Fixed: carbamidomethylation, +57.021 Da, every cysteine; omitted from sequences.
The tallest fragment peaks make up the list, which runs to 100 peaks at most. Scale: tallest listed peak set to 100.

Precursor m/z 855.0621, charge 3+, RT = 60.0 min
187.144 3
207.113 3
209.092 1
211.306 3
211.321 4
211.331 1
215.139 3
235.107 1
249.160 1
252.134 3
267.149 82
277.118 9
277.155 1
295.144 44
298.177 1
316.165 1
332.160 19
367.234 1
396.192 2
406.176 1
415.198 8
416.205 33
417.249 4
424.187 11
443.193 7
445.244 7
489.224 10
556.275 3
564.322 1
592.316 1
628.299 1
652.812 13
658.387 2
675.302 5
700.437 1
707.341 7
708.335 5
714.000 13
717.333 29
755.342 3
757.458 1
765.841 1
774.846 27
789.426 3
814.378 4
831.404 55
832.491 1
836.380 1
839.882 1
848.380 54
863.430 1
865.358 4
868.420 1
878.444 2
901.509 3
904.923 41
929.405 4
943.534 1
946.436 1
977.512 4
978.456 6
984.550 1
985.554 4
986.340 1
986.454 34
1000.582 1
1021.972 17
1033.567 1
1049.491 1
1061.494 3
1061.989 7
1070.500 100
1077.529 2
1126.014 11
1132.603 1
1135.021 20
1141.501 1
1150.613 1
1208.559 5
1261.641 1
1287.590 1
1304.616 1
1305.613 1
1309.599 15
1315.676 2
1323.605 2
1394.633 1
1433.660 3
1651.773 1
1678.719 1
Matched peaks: 489.224 y4, 831.404 y6, 416.205 y6 2+, 946.436 y7, 1304.616 y11, 652.812 y11 2+, 1433.660 y12, 717.333 y12 2+, 774.846 y13 2+, 848.380 y14 2+, 904.923 y15 2+, 986.454 y16 2+, 1021.972 y17 2+, 1070.500 y18 2+, 714.000 y18 3+, 1135.021 y19 2+, 1208.559 y20 2+, 295.144 b2, 424.187 b3, 755.342 b6, 868.420 b7, 628.299 y5-NH3, 814.378 y6-NH3, 929.405 y7-NH3, 1287.590 y11-NH3, 708.335 y12-H2O 2+, 765.841 y13-H2O 2+, 1678.719 y14-NH3, 1061.494 y18-H2O 2+, 1061.989 y18-NH3 2+, 1126.014 y19-H2O 2+, 406.176 b3-H2O, 267.149 a2, 396.192 a3, 187.144 internal TI-CO, 207.113 internal AY-CO, 215.139 internal TI, 235.107 internal AY, 249.160 internal YL-CO, 277.118 internal FE, 277.155 internal YL, 332.160 internal PAY, 415.198 internal IDW, 445.244 internal PAYL, 592.316 internal PAYLF, 707.341 internal PAYLFD, 1305.613 y11 isotope
Shortlist: {"FFEPAYLFDEGSTIDWRPCGR": "confident, 99%"}
Formula: C118H163N29O34S | Mass error: +0.3 ppm | Share of listed intensity explained: 87% | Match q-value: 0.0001 | Protein's organism: Synechocystis sp. | Observed mass: 2562.164 Da

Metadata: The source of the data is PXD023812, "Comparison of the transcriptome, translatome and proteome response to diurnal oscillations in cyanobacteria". Biological source: Synechocystis sp. PCC 6803 substr. GT-I. Conditions of this sample: strain: PCC 6803 substrain GT-I; material: cells; medium: BG-11; setting: turbidostat photobioreactor, artificial day-night light regime, 7% CO2. The protease here was trypsin. Acquisition details: instrument Q Exactive HF, fragmentation HCD.